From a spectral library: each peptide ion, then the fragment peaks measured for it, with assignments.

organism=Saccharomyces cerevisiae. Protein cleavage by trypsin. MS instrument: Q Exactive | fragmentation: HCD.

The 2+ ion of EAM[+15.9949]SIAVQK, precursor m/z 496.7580
- 70.066 146
- 72.082 148 <imm(V)>
- 84.045 82 <imm(E-18)>
- 84.082 173 <imm(K-17)>
- 86.097 1000 <imm(L/I)>
- 89.072 112
- 96.871 76
- 101.072 91 <imm(Q)>
- 102.056 59 <a1>
- 110.072 156
- 120.081 54
- 127.087 92
- 129.103 270 <y1-18>
- 130.087 77 <y1-17>
- 136.076 55
- 147.113 260 <y1>
- 155.082 87
- 167.082 65
- 171.149 80
- 173.092 53 <a2>
- 173.129 166
- 175.119 175
- 183.077 111 <b2-18>
- 195.077 225
- 199.181 101
- 200.104 51
- 201.124 109
- 215.049 65
- 227.175 52
- 232.076 141
- 257.161 55 <y2-18>
- 258.144 99 <y2-17>
- 259.076 56
- 275.172 81 <y2>
- 294.181 47
- 303.177 145
- 330.113 206 <b3-18>
- 330.680 72
- 359.190 90
- 364.719 69
- 374.240 79 <y3>
- 399.131 124
- 416.261 80
- 417.145 66 <b4-18>
- 423.734 95
- 424.227 62
- 445.278 280 <y4>
- 455.732 375
- 487.731 303
- 512.221 50
- 558.361 68 <y5>
- 561.245 61
- 601.268 49 <b6-18>
- 618.808 55
- 627.385 66 <y6-18>
- 645.395 224 <y6>
- 648.273 137
- 653.375 118
- 691.330 45
- 717.371 245
- 761.360 117
- 767.330 76
- 792.371 170
- 879.405 188
Estimated probability: 0.99

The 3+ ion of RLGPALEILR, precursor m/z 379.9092
- 84.045 56 <imm(E-18)>
- 84.082 48
- 86.097 1000 <imm(L/I)>
- 88.040 27
- 99.045 15
- 101.060 17
- 102.056 106 <imm(E)>
- 110.072 17
- 112.088 18 <imm(R-17)>
- 120.081 57
- 123.081 16
- 123.117 16
- 127.087 15 <b2-17^2>
- 129.102 51
- 130.087 32
- 141.102 44 <int. PA-28>
- 143.118 64 <int. LG-28>
- 147.113 41
- 158.093 20 <y1-17>
- 169.098 30 <int. PA>
- 171.113 51 <int. LG>
- 173.128 15
- 175.119 224 <y1>
- 197.129 19
- 199.181 24
- 201.124 68
- 202.108 14
- 212.638 31 <b4^2>
- 215.139 53 <int. LE-28>
- 233.012 14
- 243.134 36 <int. LE>
- 271.177 39 <y2-17>
- 272.919 21
- 279.198 19
- 288.204 138 <y2>
- 303.938 41
- 323.207 236
- 327.214 307 <b3>
- 331.985 17
- 349.237 27
- 371.543 28
- 374.242 14
- 400.263 52
- 401.288 294 <y3>
- 404.209 14
- 409.884 34
- 431.219 42
- 435.780 134
- 467.310 191 <a5>
- 475.796 17
- 484.307 200
- 495.304 634 <b5>
- 512.318 80 <y4-18>
- 512.817 321
- 530.330 455 <y4>
- 580.392 78 <a6>
- 608.387 133 <b6>
- 618.338 14
- 618.838 14
- 643.413 110 <y5>
- 714.451 29 <y6>
- 737.431 57 <b7>
- 850.516 13 <b8>
- 853.518 18
Estimated probability: 0.99

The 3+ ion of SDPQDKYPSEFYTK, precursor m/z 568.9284
- 120.081 147 <imm(F)>
- 129.102 347 <y1-18>
- 130.086 145 <y1-17>
- 133.086 117
- 136.076 413 <imm(Y)>
- 147.113 203 <y1>
- 157.061 311
- 157.134 76
- 171.149 153
- 173.129 102
- 175.072 250 <a2>
- 175.120 57
- 177.113 65
- 199.180 47
- 201.122 89
- 203.067 185 <b2>
- 210.025 91
- 212.139 49
- 215.139 51
- 226.119 215
- 244.130 49
- 248.160 102 <y2>
- 279.134 363
- 302.658 120
- 319.138 58
- 341.145 107 <int. DPQ>
- 347.136 54
- 351.183 49
- 357.250 55
- 374.277 200
- 411.226 84 <y3>
- 436.214 297 <y7^2>
- 469.242 148 <int. PQDK>
- 495.575 222
- 501.577 1000 <y12^3>
- 546.248 50
- 546.754 52
- 551.248 85
- 552.246 183
- 558.291 126 <y4>
- 560.294 69
- 560.788 60
- 603.808 128
- 614.291 115
- 632.305 149 <int. PQDKY>
- 639.808 53
- 653.343 130
- 669.326 50 <y5-18>
- 687.335 73 <y5>
- 694.331 123 <y11-18^2>
- 694.828 139 <y11-17^2>
- 703.338 120 <y11^2>
- 713.336 49
- 714.342 67
- 751.862 389 <y12^2>
- 774.369 163 <y6>
- 834.370 74 <b7>
- 858.471 55
- 871.419 345 <y7>
- 894.449 51
- 939.442 139
- 982.469 56
- 1034.479 113 <y8>
- 1277.580 62
Estimated probability: 0.99

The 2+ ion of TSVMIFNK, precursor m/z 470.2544
- 69.071 51
- 70.066 332
- 72.082 868 <imm(V)>
- 74.061 269 <a1>
- 74.763 53
- 84.045 66
- 84.081 177 <imm(K-17)>
- 85.573 49
- 86.097 704 <imm(L/I)>
- 86.471 51
- 88.040 64
- 92.017 92
- 100.112 57
- 101.438 51
- 102.055 92
- 111.118 56
- 116.071 65
- 120.081 1000 <imm(F)>
- 123.081 75
- 129.103 339 <y1-18>
- 130.087 64 <y1-17>
- 136.076 137
- 147.113 122 <y1>
- 159.113 81
- 161.092 207 <a2>
- 173.128 85
- 175.120 73
- 178.053 102
- 185.165 75
- 189.088 243 <b2>
- 199.180 80
- 201.124 53
- 203.122 58
- 213.161 97
- 226.120 94
- 229.119 51
- 235.107 91
- 244.166 183
- 253.118 77
- 261.156 143 <y2>
- 263.070 74
- 270.146 74 <b3-18>
- 277.967 68
- 288.155 82 <b3>
- 307.657 80
- 355.691 65
- 364.858 64
- 408.223 161 <y3>
- 409.238 58
- 410.293 52
- 439.219 107
- 447.223 60
- 448.223 117
- 453.205 163
- 461.231 76
- 521.308 114 <y4>
- 593.161 60
- 593.830 58
- 614.308 179
- 652.350 243 <y5>
- 720.323 71
- 725.838 62
- 751.414 187 <y6>
- 774.370 61
Estimated probability: 0.99

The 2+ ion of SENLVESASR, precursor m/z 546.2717
- 84.045 62 <imm(E-18)>
- 84.082 411
- 86.097 788 <imm(L/I)>
- 87.056 343 <imm(N)>
- 88.040 62
- 101.072 78
- 102.056 126 <imm(E)>
- 110.072 143
- 120.081 94
- 127.051 69
- 129.103 683
- 130.087 150
- 136.076 178
- 143.118 71
- 147.113 328
- 154.050 78
- 171.077 92
- 171.149 720
- 173.129 77
- 175.119 240 <y1>
- 178.054 131
- 189.086 384 <a2>
- 199.071 80 <b2-18>
- 199.144 231
- 200.138 172 <int. NL-28>
- 201.124 111
- 216.099 128 <int. EN-28>
- 217.082 455 <b2>
- 226.083 95 <int. EN-18>
- 228.135 149 <int. NL>
- 229.156 156
- 234.145 79
- 244.094 125 <int. EN>
- 260.197 266
- 331.125 549 <b3>
- 333.190 60 <y3>
- 367.171 86
- 416.216 92 <a4>
- 420.222 261 <y4>
- 424.231 59
- 424.731 59
- 444.212 151 <b4>
- 498.259 96
- 511.071 126
- 515.320 133
- 528.275 78
- 528.758 76
- 529.257 115
- 537.261 165 <precursor-18^2>
- 549.264 835 <y5>
- 590.307 59
- 630.310 72
- 630.801 125
- 648.332 1000 <y6>
- 663.160 101
- 719.360 128
- 723.289 178
- 761.415 245 <y7>
- 792.392 188
- 802.360 79
- 831.352 97
- 847.456 155
- 875.455 315 <y8>
- 892.261 303
Estimated probability: 0.99

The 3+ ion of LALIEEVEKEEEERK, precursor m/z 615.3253
- 129.103 120 <y1-18>
- 130.065 162
- 136.076 75
- 147.113 43 <y1>
- 157.134 478 <a2>
- 159.092 131
- 170.060 166
- 175.119 43
- 185.129 561 <b2>
- 188.071 28
- 199.181 244 <int. LI-28>
- 201.124 40
- 216.098 32
- 227.176 74 <int. LI>
- 233.165 29
- 240.134 30
- 243.134 46 <int. IE>
- 251.103 29
- 253.192 85
- 259.092 47 <int. EE>
- 298.212 227 <b3>
- 303.214 55 <y2>
- 372.177 42 <int. IEE>
- 383.301 30
- 427.254 29 <int. ALIE>
- 432.255 63 <y3>
- 474.244 45 <y7^2>
- 478.265 28
- 538.763 34 <y8^2>
- 553.954 70 <y13^3>
- 561.300 39 <y4>
- 579.801 39
- 588.295 78 <y9^2>
- 643.817 74 <y10-18^2>
- 644.311 62 <y10-17^2>
- 644.801 38
- 652.820 209 <y10^2>
- 653.314 178
- 686.860 30
- 690.341 87 <y5>
- 708.336 198 <y11-18^2>
- 717.341 751 <y11^2>
- 722.392 34
- 764.883 45 <y12-18^2>
- 766.383 107
- 773.884 770 <y12^2>
- 801.891 68
- 819.383 138 <y6>
- 821.413 58 <y13-18^2>
- 830.426 1000 <y13^2>
- 856.937 37 <y14-18^2>
- 857.432 50 <y14-17^2>
- 858.447 34
- 865.945 508 <y14^2>
- 917.510 31
- 930.428 47
- 931.423 91
- 947.481 120 <y7>
- 948.462 39
- 955.513 46
- 1044.502 43
- 1076.521 134 <y8>
- 1175.600 63 <y9>
- 1433.678 47 <y11>
Estimated probability: 0.99